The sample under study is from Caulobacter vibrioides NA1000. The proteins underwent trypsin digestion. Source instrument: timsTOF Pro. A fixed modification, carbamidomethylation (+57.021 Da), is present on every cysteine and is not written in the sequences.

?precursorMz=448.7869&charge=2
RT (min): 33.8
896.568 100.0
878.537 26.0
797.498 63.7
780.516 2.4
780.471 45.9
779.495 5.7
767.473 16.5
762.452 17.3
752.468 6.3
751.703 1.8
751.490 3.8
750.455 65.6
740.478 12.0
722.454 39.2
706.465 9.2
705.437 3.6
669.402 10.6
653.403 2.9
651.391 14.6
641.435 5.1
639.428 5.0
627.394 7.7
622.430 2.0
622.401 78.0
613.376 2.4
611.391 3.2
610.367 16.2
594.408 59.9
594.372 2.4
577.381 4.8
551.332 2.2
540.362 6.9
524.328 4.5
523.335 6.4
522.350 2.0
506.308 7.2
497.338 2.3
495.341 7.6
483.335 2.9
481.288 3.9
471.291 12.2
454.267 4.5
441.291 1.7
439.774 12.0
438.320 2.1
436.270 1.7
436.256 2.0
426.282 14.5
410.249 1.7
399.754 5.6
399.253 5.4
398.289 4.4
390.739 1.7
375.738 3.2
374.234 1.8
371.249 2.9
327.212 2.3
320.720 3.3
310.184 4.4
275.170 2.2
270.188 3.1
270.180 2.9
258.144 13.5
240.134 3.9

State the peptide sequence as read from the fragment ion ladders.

The precursor sits at m/z 448.7869 with charge 2+, so the neutral mass is 895.559 Da.

y-ion series, C-terminus onward, starting at 19.018 (water plus a proton):
y2 275.170: +256.152 = possibly K + Q (order not shown)
y3 374.234: +99.064 = V
y4 471.291: +97.057 = P
y5 627.394: +156.103 = R
y6 740.478: +113.084 = L/I
y7 797.498: +57.020 = G
Final y -> MH+: 99.07 = V

b series from the N-terminal end, starting value H+ (1.007):
b 270.180: +269.173 = possibly L/I + R (order not shown)
b 426.282: +156.102 = R
b 523.335: +97.053 = P
b 622.401: +99.066 = V
b 750.455: +128.054 = Q
Whole peptide (MH+, less water) minus the last b ion: 128.10 = K

The peptide comes out as VGIRPVQK, calculated mass 895.560 Da. Caveat: nothing in these steps tells L from I.

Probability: 99%
Peaks accounted for: y2 (275.170); y3 (374.234); y4 (471.291); y5 (627.394); y6 (740.478); y7 (797.498); y7++ (399.253); b3 (270.180); b4 (426.282); b5 (523.335); b6 (622.401); b7 (750.455); b7++ (375.738); y2-NH3 (258.144); y4-NH3 (454.267); y5-NH3 (610.367); y7-NH3 (780.471); y7-NH3++ (390.739); b5-NH3 (506.308); a4 (398.289); a5 (495.341); a6 (594.408); parent (896.568); int GIR (327.212); int RPVQ (481.288); y7++ 13C (399.754)